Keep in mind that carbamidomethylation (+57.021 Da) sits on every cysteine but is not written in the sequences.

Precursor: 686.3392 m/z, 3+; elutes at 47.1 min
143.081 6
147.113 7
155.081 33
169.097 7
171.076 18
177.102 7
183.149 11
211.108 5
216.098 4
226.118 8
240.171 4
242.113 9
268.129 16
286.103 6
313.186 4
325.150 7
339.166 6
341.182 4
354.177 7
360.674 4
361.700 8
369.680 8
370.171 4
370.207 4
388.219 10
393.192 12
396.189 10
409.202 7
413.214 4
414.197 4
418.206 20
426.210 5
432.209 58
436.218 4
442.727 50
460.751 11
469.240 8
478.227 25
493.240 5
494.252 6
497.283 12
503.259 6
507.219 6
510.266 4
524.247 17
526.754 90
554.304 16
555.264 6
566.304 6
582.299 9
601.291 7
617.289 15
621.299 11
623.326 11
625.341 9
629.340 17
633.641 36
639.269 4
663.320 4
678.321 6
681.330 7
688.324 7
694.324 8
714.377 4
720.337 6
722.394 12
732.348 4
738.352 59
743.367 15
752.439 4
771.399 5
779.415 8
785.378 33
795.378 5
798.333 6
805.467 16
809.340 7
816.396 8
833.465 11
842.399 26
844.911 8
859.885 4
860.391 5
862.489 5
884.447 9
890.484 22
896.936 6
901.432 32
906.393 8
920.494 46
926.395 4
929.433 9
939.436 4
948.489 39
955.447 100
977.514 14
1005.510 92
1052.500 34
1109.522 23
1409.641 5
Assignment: DGPRGPTGPIGPP(+15.99)GPAGQP(+15.99)GDK
Estimated confidence: 75%
Could also be: none
Interpreted peaks: y10 955.447; b11 1005.510; y11^2 526.754; b8 738.352; y4 432.209; a10 920.494; b10 948.489; y11 1052.500; y8 785.378; int. GP 155.081; y9 842.399; y10^2 478.227; y12 1109.522; b9^2 418.206; int. P(+15.99)G 171.076; int. P(+15.99)GPAGQ 524.247; int. GPP(+15.99) 268.129; y6 617.289; a11 977.514; y8^2 393.192; int. P(+15.99)GPAG 396.189; a3 242.113; int. GPA 226.118; b8^2 369.680; y1 147.113; int. GPP(+15.99)G 325.150; y7 688.324; b9-H2O^2 409.202; b7 681.330; int. PAGQ 354.177; int. PA 169.097; y12^2 555.264; int. P(+15.99)GPA 339.166; int. P(+15.99)GD 286.103; b11-H2O^2 494.252; int. P(+15.99)G-CO 143.081; b8-H2O 720.337; int. PRGPTG 566.304; b11^2 503.259; int. PP(+15.99) 211.108; int. PP(+15.99)GPAG 493.240; b4 426.210; y4-H2O 414.197; int. PP(+15.99)GPA 436.218; int. AGQP(+15.99) 370.171; b8-H2O^2 360.674; b7-H2O 663.320

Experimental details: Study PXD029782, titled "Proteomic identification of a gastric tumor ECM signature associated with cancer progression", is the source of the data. The biological source of the sample is Homo sapiens. Experimental condition: material: normal distant gastric mucosa ECM (decellularized); clinical group: gastric adenocarcinoma patient. Protein cleavage by trypsin. Precursors were fragmented using HCD; instrument: Q Exactive.